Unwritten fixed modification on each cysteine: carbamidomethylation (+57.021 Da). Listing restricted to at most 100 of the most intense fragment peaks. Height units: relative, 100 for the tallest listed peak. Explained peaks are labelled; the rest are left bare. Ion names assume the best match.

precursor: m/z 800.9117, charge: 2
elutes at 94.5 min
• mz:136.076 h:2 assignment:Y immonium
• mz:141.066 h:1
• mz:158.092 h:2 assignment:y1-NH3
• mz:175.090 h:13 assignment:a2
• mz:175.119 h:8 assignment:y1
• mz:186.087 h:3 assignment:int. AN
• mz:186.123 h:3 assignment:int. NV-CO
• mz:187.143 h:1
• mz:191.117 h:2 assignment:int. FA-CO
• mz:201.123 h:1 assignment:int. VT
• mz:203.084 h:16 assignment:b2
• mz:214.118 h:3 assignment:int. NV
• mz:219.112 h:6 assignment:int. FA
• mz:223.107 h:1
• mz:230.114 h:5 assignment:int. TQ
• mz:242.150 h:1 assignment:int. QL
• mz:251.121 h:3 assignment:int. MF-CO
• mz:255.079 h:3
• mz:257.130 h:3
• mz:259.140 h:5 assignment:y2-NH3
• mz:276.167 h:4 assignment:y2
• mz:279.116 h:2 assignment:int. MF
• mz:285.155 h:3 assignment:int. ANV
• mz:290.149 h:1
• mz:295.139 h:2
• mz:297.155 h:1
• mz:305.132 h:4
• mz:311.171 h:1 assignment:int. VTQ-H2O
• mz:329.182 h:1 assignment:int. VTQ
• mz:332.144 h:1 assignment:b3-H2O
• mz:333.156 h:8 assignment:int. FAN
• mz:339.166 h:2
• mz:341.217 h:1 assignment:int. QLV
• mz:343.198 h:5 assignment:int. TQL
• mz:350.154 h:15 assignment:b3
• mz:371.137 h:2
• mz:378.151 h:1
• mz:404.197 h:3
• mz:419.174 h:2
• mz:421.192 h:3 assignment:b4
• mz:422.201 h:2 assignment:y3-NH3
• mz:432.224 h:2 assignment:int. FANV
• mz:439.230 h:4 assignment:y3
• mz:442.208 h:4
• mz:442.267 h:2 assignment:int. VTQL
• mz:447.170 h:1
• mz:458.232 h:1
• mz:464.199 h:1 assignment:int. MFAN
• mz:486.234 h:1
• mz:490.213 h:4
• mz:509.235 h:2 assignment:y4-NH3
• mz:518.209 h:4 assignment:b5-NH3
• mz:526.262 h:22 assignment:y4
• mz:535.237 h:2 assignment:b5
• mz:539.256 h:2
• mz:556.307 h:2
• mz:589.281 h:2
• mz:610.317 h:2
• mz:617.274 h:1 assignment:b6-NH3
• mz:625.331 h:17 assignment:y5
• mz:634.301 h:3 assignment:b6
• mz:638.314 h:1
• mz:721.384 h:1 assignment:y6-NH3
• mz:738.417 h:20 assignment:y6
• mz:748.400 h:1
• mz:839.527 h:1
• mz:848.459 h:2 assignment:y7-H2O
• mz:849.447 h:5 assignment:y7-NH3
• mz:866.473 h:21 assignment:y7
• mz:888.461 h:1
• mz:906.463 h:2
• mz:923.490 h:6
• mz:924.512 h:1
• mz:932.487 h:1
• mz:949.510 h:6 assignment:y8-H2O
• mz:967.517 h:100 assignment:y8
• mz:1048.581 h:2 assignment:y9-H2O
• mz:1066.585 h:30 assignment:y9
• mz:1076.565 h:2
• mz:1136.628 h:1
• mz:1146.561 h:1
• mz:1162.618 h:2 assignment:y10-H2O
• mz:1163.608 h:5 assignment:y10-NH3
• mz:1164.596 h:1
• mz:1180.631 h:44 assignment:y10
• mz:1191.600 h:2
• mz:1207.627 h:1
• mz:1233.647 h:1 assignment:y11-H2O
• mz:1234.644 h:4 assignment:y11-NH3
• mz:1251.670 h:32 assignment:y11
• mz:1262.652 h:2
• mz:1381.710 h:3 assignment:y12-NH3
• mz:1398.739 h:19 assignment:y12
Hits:
- AMFANVTQLVSYTR (0.99)
Modified residues: none
Theoretical neutral mass: 1599.8079 Da
Matched intensity: 87%
Bond coverage: 12 of 13
Source protein: Mitochondrial carrier protein (g.18897, A0A1B6FGU0)

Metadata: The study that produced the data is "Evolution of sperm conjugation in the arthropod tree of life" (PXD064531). Digestion of the proteins employed trypsin. Instrument used: Orbitrap Fusion Lumos.